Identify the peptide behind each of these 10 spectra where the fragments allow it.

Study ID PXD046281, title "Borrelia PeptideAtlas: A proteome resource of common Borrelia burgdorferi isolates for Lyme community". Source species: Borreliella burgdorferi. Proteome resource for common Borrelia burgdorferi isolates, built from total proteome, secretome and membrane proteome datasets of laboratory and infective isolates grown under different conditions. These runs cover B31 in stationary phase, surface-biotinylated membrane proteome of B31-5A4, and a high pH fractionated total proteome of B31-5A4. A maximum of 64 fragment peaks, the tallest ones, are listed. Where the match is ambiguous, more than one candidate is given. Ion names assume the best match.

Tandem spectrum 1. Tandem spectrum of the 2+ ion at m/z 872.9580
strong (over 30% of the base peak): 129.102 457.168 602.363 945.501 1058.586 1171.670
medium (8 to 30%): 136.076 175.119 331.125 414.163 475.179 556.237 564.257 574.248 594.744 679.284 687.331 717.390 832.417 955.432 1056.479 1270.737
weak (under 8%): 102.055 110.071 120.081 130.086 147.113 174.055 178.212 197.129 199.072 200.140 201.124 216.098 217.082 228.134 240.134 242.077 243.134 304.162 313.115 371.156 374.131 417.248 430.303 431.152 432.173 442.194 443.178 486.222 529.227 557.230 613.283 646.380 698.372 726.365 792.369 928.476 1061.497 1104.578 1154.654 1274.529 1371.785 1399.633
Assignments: 1171.670 y10 | 1058.586 y9 | 945.501 y8 | 602.363 y5 | 832.417 y7 | 1270.737 y11 | 717.390 y6 | 175.119 y1 | 1371.785 y12 | 217.082 int. N[Deamidated]T | 243.134 int. LE | 102.055 Imm-E | 417.248 y3 | 304.162 y2 | 201.124 int. TV | 928.476 y8-NH3 | 199.072 int. N[Deamidated]T-H2O
Suggested sequence: [Acetyl]-TDN[Deamidated]TVLILDDGKLER
Assignment confidence: probable, 90%
Modifications: acetylation on the N-terminus and deamidation on N3; Chemical formula: C74H125N19O29; Monoisotopic mass: 1743.8891 Da; Bond coverage: 11 of 14; Order not shown by the fragments: T1-N3, G11-K12

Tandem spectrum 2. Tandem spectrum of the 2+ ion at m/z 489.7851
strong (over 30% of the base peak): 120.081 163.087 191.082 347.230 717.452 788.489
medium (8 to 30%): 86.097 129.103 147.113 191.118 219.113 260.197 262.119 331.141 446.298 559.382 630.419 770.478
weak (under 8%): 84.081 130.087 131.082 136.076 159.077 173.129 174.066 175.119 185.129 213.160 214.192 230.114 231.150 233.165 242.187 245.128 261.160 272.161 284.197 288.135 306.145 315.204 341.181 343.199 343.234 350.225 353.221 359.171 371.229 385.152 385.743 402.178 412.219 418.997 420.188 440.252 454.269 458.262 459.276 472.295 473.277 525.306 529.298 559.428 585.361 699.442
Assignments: 120.081 Imm-F | 717.452 y7 | 788.489 y8 | 347.230 y3 | 630.419 y6 | 559.382 y5 | 86.097 Imm-L/I | 446.298 y4 | 129.103 y1-H2O | 147.113 y1 | 770.478 y8-H2O | 260.197 y2 | 84.081 Imm-K-NH3 | 272.161 int. SAL | 130.087 y1-NH3 | 371.229 int. SALV | 699.442 y7-H2O | 159.077 int. AS | 185.129 int. AL | 343.199 int. ASAL | 350.225 y7-H2O++ | 131.082 int. AS-CO | 385.743 y8-H2O++ | 230.114 int. ASA | 213.160 int. LV | 284.197 int. ALV | 242.187 y2-H2O
Suggested sequence: [Acetyl]-FASALVSLK via the M+1 peak
Assignment confidence: probable, 90%
Modifications: acetylation on the N-terminus; Chemical formula: C46H76N10O13; Monoisotopic mass: 976.5593 Da; Bond coverage: 8 of 8; Order not shown by the fragments: none

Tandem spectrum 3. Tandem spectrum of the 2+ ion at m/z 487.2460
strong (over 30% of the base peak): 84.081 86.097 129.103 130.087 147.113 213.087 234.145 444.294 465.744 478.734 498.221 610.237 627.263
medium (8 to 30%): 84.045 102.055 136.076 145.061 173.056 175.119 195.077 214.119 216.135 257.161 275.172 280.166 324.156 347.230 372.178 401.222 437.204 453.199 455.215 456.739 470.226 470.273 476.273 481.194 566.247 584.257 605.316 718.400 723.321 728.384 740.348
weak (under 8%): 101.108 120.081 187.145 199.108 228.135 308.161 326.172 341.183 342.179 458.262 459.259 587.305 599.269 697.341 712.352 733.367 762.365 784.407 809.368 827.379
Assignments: -
Suggested sequence: unknown

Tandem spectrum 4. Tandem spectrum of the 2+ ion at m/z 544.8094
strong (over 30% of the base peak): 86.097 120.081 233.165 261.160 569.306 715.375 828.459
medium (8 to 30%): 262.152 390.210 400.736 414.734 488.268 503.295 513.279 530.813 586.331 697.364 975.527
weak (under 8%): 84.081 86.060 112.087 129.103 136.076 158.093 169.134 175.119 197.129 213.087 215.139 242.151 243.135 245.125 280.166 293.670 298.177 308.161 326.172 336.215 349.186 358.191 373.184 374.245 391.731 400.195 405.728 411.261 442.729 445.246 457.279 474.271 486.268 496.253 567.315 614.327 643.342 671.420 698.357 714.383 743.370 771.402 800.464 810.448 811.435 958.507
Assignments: 828.459 y7 | 715.375 y6 | 233.165 a2 | 86.097 Imm-L/I | 120.081 Imm-F | 261.160 b2 | 503.295 y4 | 414.734 y7++ | 697.364 y6-H2O | 175.119 y1 | 358.191 y6++ | 811.435 y7-NH3 | 349.186 y6-H2O++ | 698.357 y6-H2O isotope | 486.268 y4-NH3 | 810.448 y7-H2O | 213.087 int. N[Deamidated]P | 374.245 b3 | 326.172 int. IN[Deamidated]P | 158.093 y1-NH3 | 405.728 y7-H2O++ | 112.087 Imm-R-NH3
Suggested sequence: FLIN[Deamidated]PTNLR
Assignment confidence: probable, 90%
Modifications: deamidation on N4; Chemical formula: C50H81N13O14; Monoisotopic mass: 1087.6026 Da; Bond coverage: 4 of 8; Order not shown by the fragments: F1-L2, N4-P5, T6-L8

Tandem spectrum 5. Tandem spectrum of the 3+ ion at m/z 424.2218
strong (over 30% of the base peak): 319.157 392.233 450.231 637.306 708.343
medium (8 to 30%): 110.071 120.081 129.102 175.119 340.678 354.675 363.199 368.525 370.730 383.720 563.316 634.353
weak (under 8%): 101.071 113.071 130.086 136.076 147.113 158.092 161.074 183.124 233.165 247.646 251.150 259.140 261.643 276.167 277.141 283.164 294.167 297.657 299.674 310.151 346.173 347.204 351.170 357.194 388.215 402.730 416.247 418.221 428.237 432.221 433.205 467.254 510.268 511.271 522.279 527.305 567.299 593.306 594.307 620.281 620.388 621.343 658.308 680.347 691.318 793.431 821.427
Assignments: -
Suggested sequence: unknown

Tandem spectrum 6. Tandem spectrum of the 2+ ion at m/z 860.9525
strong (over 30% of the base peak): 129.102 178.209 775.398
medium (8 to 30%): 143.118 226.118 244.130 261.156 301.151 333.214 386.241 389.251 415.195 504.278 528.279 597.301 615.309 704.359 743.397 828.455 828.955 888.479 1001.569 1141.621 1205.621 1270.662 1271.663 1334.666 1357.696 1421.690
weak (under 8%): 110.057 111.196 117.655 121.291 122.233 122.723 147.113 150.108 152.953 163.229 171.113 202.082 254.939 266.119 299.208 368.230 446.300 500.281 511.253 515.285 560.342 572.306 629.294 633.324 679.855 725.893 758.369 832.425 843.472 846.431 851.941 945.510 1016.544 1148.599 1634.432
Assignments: 129.102 y1-H2O | 775.398 y7 | 1357.696 y13-CH4SO | 828.955 prec-CH4SO++ isotope | 261.156 y2 | 704.359 y6 | 888.479 y8 | 389.251 y3 | 1421.690 y13 | 143.118 a2 | 386.241 b4 | 828.455 prec-CH4SO++ | 1141.621 y11-CH4SO | 1205.621 y11 | 1271.663 y12-CH4SO isotope | 244.130 y2-NH3 | 1001.569 y9 | 1270.662 y12-CH4SO | 504.278 y4 | 615.309 y5-H2O | 1334.666 y12 | 832.425 b8 | 851.941 prec-NH3++ | 368.230 b4-H2O | 633.324 y5 | 147.113 y1 | 1148.599 y10 | 1016.544 b10 | 515.285 b5 | 758.369 y7-NH3 | 299.208 b3 | 572.306 b6 | 171.113 b2 | 945.510 b9
Suggested sequence: GIKSEGM[Oxidation]LIAAEDKNK via the M+1 peak
Assignment confidence: secure, 99%
Modifications: oxidation on M7; Chemical formula: C72H126N20O26S; Monoisotopic mass: 1718.8873 Da; Bond coverage: 14 of 15; Order not shown by the fragments: G1-I2

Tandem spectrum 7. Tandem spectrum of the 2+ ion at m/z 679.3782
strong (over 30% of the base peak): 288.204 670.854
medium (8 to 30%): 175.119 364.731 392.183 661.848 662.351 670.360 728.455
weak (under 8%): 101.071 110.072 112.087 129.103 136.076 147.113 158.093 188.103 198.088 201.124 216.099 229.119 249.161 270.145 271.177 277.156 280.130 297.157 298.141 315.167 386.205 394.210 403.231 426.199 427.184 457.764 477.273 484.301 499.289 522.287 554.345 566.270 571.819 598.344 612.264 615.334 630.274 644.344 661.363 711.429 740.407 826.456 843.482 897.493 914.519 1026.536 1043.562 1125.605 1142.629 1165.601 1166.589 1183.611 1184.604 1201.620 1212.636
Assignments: -
Suggested sequence: no peptide assigned

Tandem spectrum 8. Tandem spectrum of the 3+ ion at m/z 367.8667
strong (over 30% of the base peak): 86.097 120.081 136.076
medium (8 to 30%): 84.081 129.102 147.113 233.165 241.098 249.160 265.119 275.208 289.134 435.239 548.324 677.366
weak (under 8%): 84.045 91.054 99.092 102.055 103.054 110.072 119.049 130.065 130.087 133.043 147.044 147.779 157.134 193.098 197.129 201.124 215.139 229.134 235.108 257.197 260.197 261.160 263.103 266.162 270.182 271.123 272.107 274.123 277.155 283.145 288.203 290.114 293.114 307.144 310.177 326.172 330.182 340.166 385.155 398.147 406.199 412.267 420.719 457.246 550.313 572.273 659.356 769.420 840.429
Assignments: 120.081 Imm-F | 136.076 Imm-Y | 86.097 Imm-L/I | 129.102 y1-H2O | 677.366 y5 | 548.324 y4 | 84.081 Imm-K-NH3 | 233.165 a2 | 249.160 int. LY-CO | 435.239 y3 | 289.134 int. C[Carbamidomethyl]K | 147.113 y1 | 265.119 int. YE-CO | 275.208 y2 | 293.114 int. YE | 840.429 y6 | 102.055 Imm-E | 84.045 Imm-E-H2O | 130.087 y1-NH3 | 420.719 y6++ | 659.356 y5-H2O | 133.043 Imm-C(cam) | 274.123 int. IC[Carbamidomethyl] | 261.160 b2 | 277.155 int. LY | 330.182 y5-H2O++ | 257.197 y2-H2O | 406.199 int. LYE
Suggested sequence: FLYEIC[Carbamidomethyl]KK via the M+1 peak
Assignment confidence: secure, 99%
Modifications: carbamidomethylation on C6; Chemical formula: C52H81N11O13S; Monoisotopic mass: 1099.5736 Da; Bond coverage: 6 of 7; Order not shown by the fragments: F1-L2

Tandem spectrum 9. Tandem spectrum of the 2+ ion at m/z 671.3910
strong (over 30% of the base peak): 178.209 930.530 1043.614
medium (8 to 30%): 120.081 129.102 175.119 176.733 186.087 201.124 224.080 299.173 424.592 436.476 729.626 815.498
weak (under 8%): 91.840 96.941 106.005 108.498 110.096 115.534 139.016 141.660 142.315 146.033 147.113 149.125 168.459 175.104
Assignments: -
Suggested sequence: not identified

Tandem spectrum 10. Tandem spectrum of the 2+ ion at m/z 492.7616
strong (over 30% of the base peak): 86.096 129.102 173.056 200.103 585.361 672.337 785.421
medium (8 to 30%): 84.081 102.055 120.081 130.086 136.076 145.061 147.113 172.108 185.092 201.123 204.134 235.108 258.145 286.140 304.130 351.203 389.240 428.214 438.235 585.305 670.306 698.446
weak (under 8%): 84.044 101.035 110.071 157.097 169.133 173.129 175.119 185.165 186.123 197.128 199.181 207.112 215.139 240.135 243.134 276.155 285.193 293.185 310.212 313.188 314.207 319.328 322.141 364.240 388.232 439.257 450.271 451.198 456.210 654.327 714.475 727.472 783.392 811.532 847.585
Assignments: 86.096 Imm-L/I | 672.337 y6 | 129.102 y1-H2O | 785.421 y7 | 120.081 Imm-F | 585.305 y5 | 438.235 y4 | 351.203 y3 | 147.113 y1 | 84.081 Imm-K-NH3 | 201.123 int. IS | 204.134 y2 | 130.086 y1-NH3 | 304.130 int. SFS-H2O | 235.108 int. SF | 322.141 int. SFS | 186.123 y2-H2O | 173.129 int. IS-CO | 207.112 int. SF-CO | 654.327 y6-H2O
Suggested sequence: [Acetyl]-GVISFSFGK via the M+1 peak
Assignment confidence: probable, 90%
Modifications: acetylation on the N-terminus; Chemical formula: C47H70N10O13; Monoisotopic mass: 982.5124 Da; Bond coverage: 7 of 8; Order not shown by the fragments: G1-V2